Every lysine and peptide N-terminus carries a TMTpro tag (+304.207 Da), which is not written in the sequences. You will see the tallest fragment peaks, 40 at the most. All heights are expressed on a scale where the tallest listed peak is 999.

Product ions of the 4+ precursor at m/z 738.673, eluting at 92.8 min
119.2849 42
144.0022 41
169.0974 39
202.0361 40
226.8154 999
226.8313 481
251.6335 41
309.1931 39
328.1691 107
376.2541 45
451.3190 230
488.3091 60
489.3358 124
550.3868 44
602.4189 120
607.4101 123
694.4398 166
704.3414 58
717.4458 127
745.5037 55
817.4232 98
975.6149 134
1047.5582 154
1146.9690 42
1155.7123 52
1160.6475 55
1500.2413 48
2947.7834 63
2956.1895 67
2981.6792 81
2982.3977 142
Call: AIIDSADGLPMVVYNIPALSGVK (very strong)
Formula: C122[13C]14H225N27[15N]4O38S
Calculated monoisotopic mass: 2950.6699 Da
Matched intensity: 40%
Bonds covered: 11 of 22
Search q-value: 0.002
Residues the ladder does not order: S5-G8, P10-I16, P17-L19
Peaks accounted for: 328.1691 is internal PMV, 376.2541 is b1+, 451.3190 is y1+, 488.3091 is y7++, 489.3358 is b2+, 550.3868 is y2+, 602.4189 is b3+, 607.4101 is y3+, 694.4398 is y4+, 704.3414 is internal PMVVYN, 717.4458 is b4+, 975.6149 is y7+, 1047.5582 is b8+, 1160.6475 is b9+

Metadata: Digested with trypsin. Measured on Orbitrap Fusion Lumos.